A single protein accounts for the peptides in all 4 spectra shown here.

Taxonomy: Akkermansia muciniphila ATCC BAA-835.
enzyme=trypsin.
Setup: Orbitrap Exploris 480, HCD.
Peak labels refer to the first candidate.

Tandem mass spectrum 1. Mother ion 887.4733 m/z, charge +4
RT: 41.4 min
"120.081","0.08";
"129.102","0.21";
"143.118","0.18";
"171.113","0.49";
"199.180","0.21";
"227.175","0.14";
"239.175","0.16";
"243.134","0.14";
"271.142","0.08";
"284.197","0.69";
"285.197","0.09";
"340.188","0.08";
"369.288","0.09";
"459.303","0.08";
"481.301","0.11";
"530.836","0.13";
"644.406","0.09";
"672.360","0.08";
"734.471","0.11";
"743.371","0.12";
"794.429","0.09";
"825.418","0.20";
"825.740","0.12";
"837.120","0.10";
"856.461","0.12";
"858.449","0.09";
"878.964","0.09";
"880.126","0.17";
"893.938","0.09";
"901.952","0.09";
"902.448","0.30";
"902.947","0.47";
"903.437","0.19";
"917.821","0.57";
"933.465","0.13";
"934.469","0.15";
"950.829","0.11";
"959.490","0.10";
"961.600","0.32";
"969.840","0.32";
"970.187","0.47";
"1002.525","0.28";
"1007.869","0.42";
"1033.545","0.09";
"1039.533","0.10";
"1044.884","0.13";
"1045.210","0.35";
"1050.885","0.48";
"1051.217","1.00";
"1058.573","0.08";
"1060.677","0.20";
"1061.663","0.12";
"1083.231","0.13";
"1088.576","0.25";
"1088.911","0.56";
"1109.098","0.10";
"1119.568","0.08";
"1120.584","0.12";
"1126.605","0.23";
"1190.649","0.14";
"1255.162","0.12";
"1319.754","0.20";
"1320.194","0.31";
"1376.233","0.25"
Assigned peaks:
y4	459.30
y6	734.47
y9	961.60
y9²⁺	481.30
y10	1060.68
y10²⁺	530.84
y12²⁺	644.41
y19²⁺	1058.57
y20²⁺	1109.10
y21²⁺	1190.65
y22²⁺	1255.16
y22³⁺	837.12
y23³⁺	880.13
y24²⁺	1376.23
y24³⁺	917.82
y25³⁺	950.83
y26³⁺	969.84
y27³⁺	1007.87
y28³⁺	1050.89
y29³⁺	1088.58
b2	171.11
b3	284.20
y1-H2O	129.10
a2	143.12
LL-CO internal	199.18
LL internal	227.18
LE internal	243.13
NGV internal	271.14
F immonium	120.08
y28³⁺ isotope	1051.22
y29³⁺ isotope	1088.91
Likeliest peptide: VALLENGVLEEYTIEREGEDNIVGGIFKGRVK (confident)
Probably mixed in: ANPLEFAIPGIEGETSVENQGSSLAK, charge 3, m/z 886.78; its peaks: b7 743.37, b8 856.46, y9 933.47, y11 1119.57

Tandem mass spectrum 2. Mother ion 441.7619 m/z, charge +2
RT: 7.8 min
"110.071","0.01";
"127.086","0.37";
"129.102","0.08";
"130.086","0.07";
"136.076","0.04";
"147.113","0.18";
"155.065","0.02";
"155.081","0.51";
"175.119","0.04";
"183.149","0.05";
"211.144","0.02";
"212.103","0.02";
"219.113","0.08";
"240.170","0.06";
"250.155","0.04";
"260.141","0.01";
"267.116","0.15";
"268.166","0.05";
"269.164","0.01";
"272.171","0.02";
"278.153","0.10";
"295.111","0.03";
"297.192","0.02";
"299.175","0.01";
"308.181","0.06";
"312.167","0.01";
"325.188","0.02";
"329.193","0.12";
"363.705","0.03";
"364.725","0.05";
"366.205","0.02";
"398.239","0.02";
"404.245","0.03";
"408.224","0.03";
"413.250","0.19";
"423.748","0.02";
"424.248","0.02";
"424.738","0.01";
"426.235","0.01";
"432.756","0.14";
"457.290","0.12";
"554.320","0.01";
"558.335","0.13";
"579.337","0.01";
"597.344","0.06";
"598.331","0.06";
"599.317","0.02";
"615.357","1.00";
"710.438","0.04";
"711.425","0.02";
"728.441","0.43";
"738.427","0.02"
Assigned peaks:
y1	175.12
y2	272.17
y3	329.19
y4	457.29
y5	558.34
y6	615.36
y6²⁺	308.18
y7	728.44
y7²⁺	364.73
y8²⁺	413.25
b2	155.08
b3	268.17
b4	325.19
b5	426.24
y3-NH3	312.17
y6-H2O	597.34
y6-NH3	598.33
y6-H2O²⁺	299.18
y8-H2O²⁺	404.25
b3-H2O	250.16
b5-H2O	408.22
a2	127.09
a3	240.17
a4	297.19
a5	398.24
p-H2O²⁺	432.76
PI-CO internal	183.15
PI internal	211.14
Likeliest peptide: GPIGTKGPR (confident)

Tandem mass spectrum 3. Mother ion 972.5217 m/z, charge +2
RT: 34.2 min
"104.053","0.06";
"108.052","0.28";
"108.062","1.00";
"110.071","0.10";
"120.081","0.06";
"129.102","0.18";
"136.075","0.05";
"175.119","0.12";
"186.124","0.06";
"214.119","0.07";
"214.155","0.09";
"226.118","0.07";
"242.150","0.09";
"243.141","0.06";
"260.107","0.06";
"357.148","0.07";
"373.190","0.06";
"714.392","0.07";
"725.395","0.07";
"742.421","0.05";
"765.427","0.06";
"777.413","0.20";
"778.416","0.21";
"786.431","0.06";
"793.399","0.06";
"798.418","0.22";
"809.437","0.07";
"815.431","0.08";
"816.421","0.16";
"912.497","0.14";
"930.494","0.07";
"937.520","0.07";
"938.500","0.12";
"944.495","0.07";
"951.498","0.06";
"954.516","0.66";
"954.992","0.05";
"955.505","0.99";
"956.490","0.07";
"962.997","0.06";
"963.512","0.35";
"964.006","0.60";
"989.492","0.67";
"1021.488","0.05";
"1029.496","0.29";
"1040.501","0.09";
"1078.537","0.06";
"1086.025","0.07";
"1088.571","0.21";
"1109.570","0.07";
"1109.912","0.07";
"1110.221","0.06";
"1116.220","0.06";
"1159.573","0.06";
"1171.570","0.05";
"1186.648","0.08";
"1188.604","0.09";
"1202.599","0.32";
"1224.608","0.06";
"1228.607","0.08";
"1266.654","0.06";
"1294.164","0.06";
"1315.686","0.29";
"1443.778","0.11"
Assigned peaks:
y1	175.12
y7	777.41
y9	989.49
y10	1088.57
y11	1202.60
y12	1315.69
y13	1443.78
y14²⁺	786.43
b2	242.15
b3	373.19
b6	742.42
b6-NH3	725.40
b8-H2O	937.52
a2	214.16
p-H2O²⁺	963.51
p-NH3²⁺	964.01
M immonium	104.05
Likeliest peptide: QIMQKLNVPDGMGIIMR (fairly confident)

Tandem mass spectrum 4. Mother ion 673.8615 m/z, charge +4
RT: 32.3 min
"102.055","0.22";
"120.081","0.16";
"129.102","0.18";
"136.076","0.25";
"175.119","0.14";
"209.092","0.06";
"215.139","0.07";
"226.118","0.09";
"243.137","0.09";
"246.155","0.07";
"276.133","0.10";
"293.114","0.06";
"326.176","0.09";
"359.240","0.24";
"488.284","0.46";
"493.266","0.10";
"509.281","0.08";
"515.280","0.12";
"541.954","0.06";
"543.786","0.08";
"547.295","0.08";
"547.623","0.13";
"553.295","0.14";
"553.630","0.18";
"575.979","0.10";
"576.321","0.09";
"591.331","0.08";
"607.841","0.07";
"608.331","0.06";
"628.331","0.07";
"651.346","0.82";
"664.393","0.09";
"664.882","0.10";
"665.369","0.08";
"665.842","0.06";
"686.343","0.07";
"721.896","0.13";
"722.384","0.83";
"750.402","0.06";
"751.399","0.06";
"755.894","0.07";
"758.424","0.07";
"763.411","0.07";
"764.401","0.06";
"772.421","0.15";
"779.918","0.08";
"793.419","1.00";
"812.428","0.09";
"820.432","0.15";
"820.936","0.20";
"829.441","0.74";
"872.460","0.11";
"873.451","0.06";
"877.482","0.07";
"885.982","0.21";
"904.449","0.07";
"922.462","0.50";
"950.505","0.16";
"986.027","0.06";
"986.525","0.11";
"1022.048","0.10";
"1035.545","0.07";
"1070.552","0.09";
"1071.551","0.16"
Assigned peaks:
y1	175.12
y2	246.16
y3	359.24
y4	488.28
y5	651.35
y5²⁺	326.18
y6	722.38
y7	793.42
y8	922.46
y9	1035.55
b11²⁺	607.84
b13²⁺	721.90
b14²⁺	772.42
b14³⁺	515.28
b15²⁺	829.44
b15³⁺	553.30
b16²⁺	885.98
b17²⁺	950.51
b18²⁺	986.03
y8-H2O	904.45
b2-NH3	226.12
b14-H2O²⁺	763.41
b15-H2O²⁺	820.43
b15-NH3²⁺	820.94
TI internal	215.14
YE internal	293.11
E immonium	102.06
Y immonium	136.08
b15³⁺ isotope	553.63
b18²⁺ isotope	986.53
Likeliest peptide: NKGTKDLDKTILDTNLEAAYEIAR (confident)

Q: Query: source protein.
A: Ribonuclease G (Amuc_0541, B2UP09).

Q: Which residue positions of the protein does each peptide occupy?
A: VALLENGVLEEYTIEREGEDNIVGGIFKGRVK (17-48), GPIGTKGPR (121-129), QIMQKLNVPDGMGIIMR (167-183), NKGTKDLDKTILDTNLEAAYEIAR (322-345).

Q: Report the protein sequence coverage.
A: Residues covered: 82; residues in the protein: 515; coverage: 16%.